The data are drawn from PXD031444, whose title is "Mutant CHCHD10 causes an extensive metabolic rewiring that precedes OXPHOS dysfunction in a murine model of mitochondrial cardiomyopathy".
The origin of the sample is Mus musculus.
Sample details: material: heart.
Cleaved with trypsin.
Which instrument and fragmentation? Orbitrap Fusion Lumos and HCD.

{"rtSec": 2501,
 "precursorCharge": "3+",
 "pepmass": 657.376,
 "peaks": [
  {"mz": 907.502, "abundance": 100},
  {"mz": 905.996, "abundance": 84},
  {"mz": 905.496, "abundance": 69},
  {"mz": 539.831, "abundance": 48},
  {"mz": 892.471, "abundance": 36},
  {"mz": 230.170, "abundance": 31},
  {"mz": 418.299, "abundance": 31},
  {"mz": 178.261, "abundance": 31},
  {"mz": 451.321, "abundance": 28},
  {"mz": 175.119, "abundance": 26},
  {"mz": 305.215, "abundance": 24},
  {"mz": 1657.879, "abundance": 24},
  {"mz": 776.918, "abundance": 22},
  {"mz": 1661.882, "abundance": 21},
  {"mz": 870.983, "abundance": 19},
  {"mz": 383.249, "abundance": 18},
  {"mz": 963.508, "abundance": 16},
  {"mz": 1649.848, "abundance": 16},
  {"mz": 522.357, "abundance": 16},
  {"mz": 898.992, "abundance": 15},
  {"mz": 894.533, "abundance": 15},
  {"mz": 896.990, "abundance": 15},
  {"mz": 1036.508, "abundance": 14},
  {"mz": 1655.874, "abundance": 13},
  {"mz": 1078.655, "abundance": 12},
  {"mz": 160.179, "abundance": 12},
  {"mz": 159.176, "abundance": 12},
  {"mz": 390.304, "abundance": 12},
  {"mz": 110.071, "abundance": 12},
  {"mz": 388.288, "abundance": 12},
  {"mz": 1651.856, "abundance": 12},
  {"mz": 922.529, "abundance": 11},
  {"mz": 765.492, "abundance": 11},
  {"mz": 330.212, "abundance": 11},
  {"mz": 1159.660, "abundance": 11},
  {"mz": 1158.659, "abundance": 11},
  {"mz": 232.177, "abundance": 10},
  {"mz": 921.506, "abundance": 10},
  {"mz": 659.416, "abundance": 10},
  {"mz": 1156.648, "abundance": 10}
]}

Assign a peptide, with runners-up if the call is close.
(+304.21)-LGNSTDALESAK(+304.21)R [very strong]

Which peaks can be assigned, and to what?
175.119 is y1, 305.215 is intact tag, 383.249 is y4^2, 390.304 is a1, 418.299 is b1, 539.831 is y7^2, 765.492 is y4, 776.918 is y12^2, 892.471 is b6, 894.533 is y5, 963.508 is b7, 1078.655 is y7

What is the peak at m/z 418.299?
For m/z 418.299, the assignment is b1: the first residue (L), charge 1+.